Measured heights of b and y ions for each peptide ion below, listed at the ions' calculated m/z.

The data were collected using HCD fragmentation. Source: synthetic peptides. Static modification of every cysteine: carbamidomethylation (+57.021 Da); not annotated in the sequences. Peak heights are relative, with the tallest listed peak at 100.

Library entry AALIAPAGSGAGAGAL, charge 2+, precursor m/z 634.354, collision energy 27
(132.102,29) <y1>
(143.081,7) <b2>
(203.139,19) <y2>
(256.166,100) <b3>
(260.160,10) <y3>
(331.198,3) <y4>
(369.250,61) <b4>
(388.219,6) <y5>
(440.287,50) <b5>
(459.256,3) <y6>
(516.278,7) <y7>
(537.340,4) <b6>
(603.310,3) <y8>
(608.377,3) <b7>
(660.331,8) <y9>
(665.398,2) <b8>
(731.368,3) <y10>
(752.430,3) <b9>
(809.452,3) <b10>
(828.421,97) <y11>
(880.489,5) <b11>
(899.458,40) <y12>
(937.510,8) <b12>
(1008.547,7) <b13>
(1012.542,3) <y13>
(1065.569,14) <b14>
(1136.606,6) <b15>

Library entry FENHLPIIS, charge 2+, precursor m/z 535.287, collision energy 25
(106.050,8) <y1>
(110.071,1) <H immonium>
(219.134,31) <y2>
(277.118,2) <b2>
(321.156,1) <b5++>
(332.218,1) <y3>
(369.682,9) <b6++>
(426.224,16) <b7++>
(429.271,3) <y4>
(482.766,9) <b8++>
(528.220,2) <b4>
(542.355,1) <y5>
(641.304,24) <b5>
(738.357,6) <b6>
(793.457,1) <y7>
(851.441,100) <b7>
(964.525,10) <b8>

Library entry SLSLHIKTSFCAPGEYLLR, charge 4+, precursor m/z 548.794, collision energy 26
(175.119,11) <y1>
(201.123,26) <b2>
(201.147,4) <y3++>
(282.679,12) <y4++>
(288.155,3) <b3>
(288.203,30) <y2>
(401.287,36) <y3>
(424.237,100) <y7++>
(425.557,11) <b11+++>
(449.236,4) <b12+++>
(459.756,4) <y8++>
(538.298,7) <b5>
(557.816,5) <b10++>
(564.350,58) <y4>
(637.832,20) <b11++>
(651.382,8) <b6>
(664.684,29) <y17+++>
(673.350,61) <b12++>
(673.352,61) <b18+++>
(693.393,18) <y5>
(721.877,4) <b13++>
(750.414,43) <y6>
(814.909,47) <b15++>
(827.935,3) <y14++>
(847.467,82) <y7>
(896.440,14) <b16++>
(918.504,4) <y8>
(1345.693,5) <b12>

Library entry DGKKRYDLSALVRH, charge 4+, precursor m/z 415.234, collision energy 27
(156.077,22) <y1>
(173.056,1) <b2>
(206.127,8) <y3++>
(262.669,18) <y4++>
(288.484,1) <b7+++>
(293.177,1) <b5++>
(298.187,5) <y5++>
(301.151,1) <b3>
(312.178,22) <y2>
(341.703,3) <y6++>
(355.189,2) <b9+++>
(374.709,4) <b6++>
(378.868,1) <b10+++>
(398.245,3) <y7++>
(410.563,3) <y10+++>
(411.246,100) <y3>
(432.222,12) <b7++>
(453.261,12) <y11+++>
(488.764,9) <b8++>
(495.960,7) <y12+++>
(501.619,21) <b13+++>
(514.967,5) <y13+++>
(524.330,25) <y4>
(532.280,23) <b9++>
(537.291,1) <y9++>
(567.799,58) <b10++>
(595.367,9) <y5>
(615.341,2) <y10++>
(624.341,10) <b11++>
(679.389,1) <y11++>
(682.399,4) <y6>
(795.484,1) <y7>
(976.521,1) <b8>
(1134.590,1) <b10>

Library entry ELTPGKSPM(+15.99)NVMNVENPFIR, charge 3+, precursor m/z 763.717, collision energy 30
(175.119,57) <y1>
(243.134,85) <b2>
(344.182,41) <b3>
(532.324,54) <y4>
(646.367,43) <y5>
(708.336,18) <b13++>
(775.410,100) <y6>
(874.478,52) <y7>
(973.485,60) <y17++>
(988.521,93) <y8>
(1024.009,25) <y18++>
(1119.562,85) <y9>

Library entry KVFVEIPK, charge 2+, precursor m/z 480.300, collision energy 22
(147.113,4) <y1>
(228.171,17) <b2>
(244.166,48) <y2>
(357.250,10) <y3>
(366.718,1) <y6++>
(375.239,3) <b3>
(416.252,1) <y7++>
(474.307,3) <b4>
(486.292,7) <y4>
(585.361,12) <y5>
(603.350,10) <b5>
(716.434,35) <b6>
(732.429,100) <y6>
(813.487,3) <b7>
(831.497,77) <y7>

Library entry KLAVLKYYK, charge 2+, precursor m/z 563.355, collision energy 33
(147.113,58) <y1>
(242.186,40) <b2>
(310.176,24) <y2>
(313.223,6) <b3>
(412.292,13) <b4>
(442.766,8) <y7++>
(473.239,32) <y3>
(525.376,12) <b5>
(601.334,27) <y4>
(653.471,7) <b6>
(714.419,32) <y5>
(813.487,26) <y6>
(816.534,9) <b7>
(884.524,100) <y7>
(979.598,9) <b8>
(997.608,69) <y8>

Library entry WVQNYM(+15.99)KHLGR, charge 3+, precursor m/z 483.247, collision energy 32
(175.119,23) <y1>
(232.140,51) <y2>
(241.645,17) <y4++>
(286.155,23) <b2>
(305.693,5) <y5++>
(345.224,56) <y3>
(379.211,10) <y6++>
(414.214,6) <b3>
(460.742,18) <y7++>
(482.283,100) <y4>
(517.764,36) <y8++>
(528.257,2) <b4>
(581.793,45) <y9++>
(610.378,35) <y5>
(631.327,62) <y10++>
(757.414,11) <y6>
(920.477,12) <y7>
(1034.520,11) <y8>

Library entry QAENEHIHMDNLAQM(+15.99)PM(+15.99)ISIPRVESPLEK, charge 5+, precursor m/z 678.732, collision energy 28
(147.113,32) <y1>
(200.103,15) <b2>
(276.155,11) <y2>
(329.146,3) <b3>
(478.214,5) <b12+++>
(486.292,9) <y4>
(527.798,9) <y9++>
(537.964,58) <y14+++>
(573.324,6) <y5>
(584.340,4) <y10++>
(586.976,5) <y15+++>
(627.856,16) <y11++>
(660.275,34) <b11++>
(684.398,27) <y12++>
(709.290,14) <b6>
(716.817,25) <b12++>
(752.336,32) <b13++>
(757.916,15) <y13++>
(806.442,100) <y14++>
(816.365,14) <b14++>
(879.960,11) <y15++>
(894.453,5) <y23+++>
(1054.589,12) <y9>
(1367.789,5) <y12>

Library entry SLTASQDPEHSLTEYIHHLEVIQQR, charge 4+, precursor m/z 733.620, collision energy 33
(175.119,11) <y1>
(201.123,100) <b2>
(302.171,30) <b3>
(303.178,8) <y2>
(373.208,4) <b4>
(431.236,9) <y3>
(460.240,2) <b5>
(479.265,2) <y11+++>
(511.791,54) <y8++>
(533.744,1) <b10++>
(544.320,13) <y4>
(580.320,40) <y9++>
(588.299,1) <b6>
(636.862,6) <y10++>
(643.389,14) <y5>
(668.353,15) <y16+++>
(703.326,3) <b7>
(711.368,1) <y17+++>
(718.394,10) <y11++>
(743.719,47) <y18+++>
(772.431,38) <y6>
(782.061,14) <y19+++>
(782.915,5) <y12++>
(824.747,7) <y20+++>
(833.439,14) <y13++>
(853.758,55) <y21+++>
(877.437,32) <y22+++>
(885.515,45) <y7>
(889.981,9) <y14++>
(911.119,62) <y23+++>
(933.497,25) <y15++>
(1002.026,11) <y16++>
(1022.574,30) <y8>
(1066.548,4) <y17++>
(1115.074,30) <y18++>
(1159.633,11) <y9>
(1172.588,6) <y19++>
(1272.717,3) <y10>
(1280.133,2) <y21++>
(1435.781,1) <y11>

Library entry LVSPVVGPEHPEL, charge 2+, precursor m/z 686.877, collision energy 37
(213.160,64) <b2>
(261.145,3) <y2>
(300.192,17) <b3>
(358.197,50) <y3>
(361.179,2) <y6++>
(389.690,1) <y7++>
(397.245,4) <b4>
(439.224,1) <y8++>
(495.256,26) <y4>
(496.313,3) <b5>
(537.285,7) <y10++>
(595.381,1) <b6>
(624.299,3) <y5>
(721.352,33) <y6>
(778.373,100) <y7>
(877.441,84) <y8>
(976.510,23) <y9>
(1073.563,27) <y10>
(1160.595,21) <y11>
(1259.663,2) <y12>

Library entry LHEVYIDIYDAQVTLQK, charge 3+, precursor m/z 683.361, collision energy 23
(147.113,17) <y1>
(251.150,3) <b2>
(275.171,13) <y2>
(358.719,4) <y6++>
(378.208,3) <b6++>
(380.193,2) <b3>
(388.255,18) <y3>
(394.237,6) <y7++>
(435.721,21) <b7++>
(451.751,5) <y8++>
(479.261,8) <b4>
(489.303,55) <y4>
(492.263,23) <b8++>
(533.282,31) <y9++>
(573.795,9) <b9++>
(588.372,41) <y5>
(589.824,7) <y10++>
(631.309,27) <b10++>
(642.325,20) <b5>
(666.827,15) <b11++>
(716.430,37) <y6>
(730.856,18) <b12++>
(755.409,24) <b6>
(780.391,14) <b13++>
(787.467,40) <y7>
(830.914,8) <b14++>
(870.436,100) <b7>
(902.494,77) <y8>
(951.486,4) <b16++>
(983.520,89) <b8>
(1065.557,48) <y9>
(1146.583,12) <b9>
(1178.642,2) <y10>
(1261.610,8) <b10>
(1293.668,2) <y11>
(1332.647,5) <b11>
(1460.706,2) <b12>

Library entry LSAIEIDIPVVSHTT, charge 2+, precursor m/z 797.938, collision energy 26
(201.123,5) <b2>
(221.113,1) <y2>
(272.160,24) <b3>
(358.172,5) <y3>
(385.245,17) <b4>
(445.204,16) <y4>
(514.287,30) <b5>
(541.298,1) <y10++>
(544.273,11) <y5>
(605.819,2) <y11++>
(627.371,12) <b6>
(643.341,2) <y6>
(662.361,3) <y12++>
(687.885,1) <b13++>
(697.880,1) <y13++>
(738.409,1) <b14++>
(740.394,100) <y7>
(741.396,15) <y14++>
(742.398,28) <b7>
(853.478,24) <y8>
(855.482,11) <b8>
(952.535,1) <b9>
(968.505,56) <y9>
(1051.603,1) <b10>
(1081.589,47) <y10>
(1150.672,1) <b11>
(1210.631,57) <y11>
(1323.715,10) <y12>
(1394.753,4) <y13>
(1481.785,2) <y14>

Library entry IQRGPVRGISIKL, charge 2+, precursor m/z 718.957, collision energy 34
(132.102,12) <y1>
(242.150,9) <b2>
(260.197,29) <y2>
(398.251,16) <b3>
(404.251,4) <b7++>
(455.272,4) <b4>
(460.313,4) <y4>
(532.820,9) <b10++>
(589.362,5) <b11++>
(598.385,24) <y11++>
(630.419,6) <y6>
(651.394,3) <b6>
(653.409,83) <b12++>
(662.415,100) <y12++>
(807.495,3) <b7>
(982.641,5) <y9>
(1039.662,23) <y10>